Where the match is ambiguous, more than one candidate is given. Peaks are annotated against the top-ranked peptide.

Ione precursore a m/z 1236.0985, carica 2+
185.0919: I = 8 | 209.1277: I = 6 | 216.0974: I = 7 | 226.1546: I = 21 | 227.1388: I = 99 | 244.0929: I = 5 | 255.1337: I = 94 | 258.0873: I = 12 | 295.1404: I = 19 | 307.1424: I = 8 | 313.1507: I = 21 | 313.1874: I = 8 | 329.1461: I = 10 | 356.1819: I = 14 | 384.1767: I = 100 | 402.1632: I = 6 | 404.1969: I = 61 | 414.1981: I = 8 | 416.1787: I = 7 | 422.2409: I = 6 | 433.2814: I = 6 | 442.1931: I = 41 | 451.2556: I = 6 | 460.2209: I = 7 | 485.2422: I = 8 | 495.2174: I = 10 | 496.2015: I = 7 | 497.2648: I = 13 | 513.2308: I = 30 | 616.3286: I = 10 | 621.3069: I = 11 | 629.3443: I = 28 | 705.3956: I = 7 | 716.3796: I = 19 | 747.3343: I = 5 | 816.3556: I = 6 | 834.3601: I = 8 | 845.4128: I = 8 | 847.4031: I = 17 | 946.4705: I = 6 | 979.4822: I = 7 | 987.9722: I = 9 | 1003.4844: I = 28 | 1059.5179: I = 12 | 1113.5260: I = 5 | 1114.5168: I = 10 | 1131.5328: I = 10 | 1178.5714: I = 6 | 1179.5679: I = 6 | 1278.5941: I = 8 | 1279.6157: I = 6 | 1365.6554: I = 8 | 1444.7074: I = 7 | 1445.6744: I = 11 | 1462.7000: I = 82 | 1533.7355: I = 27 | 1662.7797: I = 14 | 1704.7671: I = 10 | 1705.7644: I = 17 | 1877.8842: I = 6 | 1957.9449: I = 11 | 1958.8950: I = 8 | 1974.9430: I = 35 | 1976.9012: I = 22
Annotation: 307.1424 y2, 404.1969 y3, 629.3443 y5, 716.3796 y6, 845.4128 y7, 946.4705 y8, 1003.4844 y9, 1131.5328 y10, 1278.5941 y11, 1365.6554 y12, 1462.7000 y13, 1533.7355 y14, 1662.7797 y15, 1877.8842 y17, 1974.9430 y18, 987.9722 y18(2+), 255.1337 b2, 384.1767 b3, 497.2648 b4, 1113.5260 y10-H2O, 1114.5168 y10-NH3, 1444.7074 y13-H2O, 1445.6744 y13-NH3, 227.1388 a2, 356.1819 a3, 185.0919 int PS, 216.0974 int SQ, 226.1546 int PK, 295.1404 int PSQ-H2O, 313.1507 int PSQ, 313.1874 int SPK, 329.1461 int QEA, 416.1787 int SQEA, 442.1931 int PSQE, 460.2209 int PSFQ, 513.2308 int PSQEA
Proposed peptide: (+26.02)-DLELPSQEAPSFQGTESPKPC(+57.02)K
Confidence: fairly high
Modifications: an acetaldehyde adduct on the N-terminus and carbamidomethylation on C21
Precursor error: +5.6 ppm
Explained intensity: 78%
Bond coverage: 17 of 21
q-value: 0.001
Source protein: Inactive rhomboid protein 2 (RHBDF2, Q6PJF5)
Protein positions: 161-182
Precursor neutral mass: 2470.182 Da
Order not fixed by the main ion series: D1-L2, S6-Q7, P18-K19, C21-K22

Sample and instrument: The sample is from Homo sapiens. Recorded for this sample: material: cells (anti-HA immunoprecipitate); genotype: HA-iRhom2 wild type; treatment: GFP control; medium: DMEM high glucose with 10% FBS; extract: anti-HA pull-down, on-bead tryptic digest. Proteins were proteolysed with trypsin. Recorded with HCD fragmentation (instrument: Q Exactive).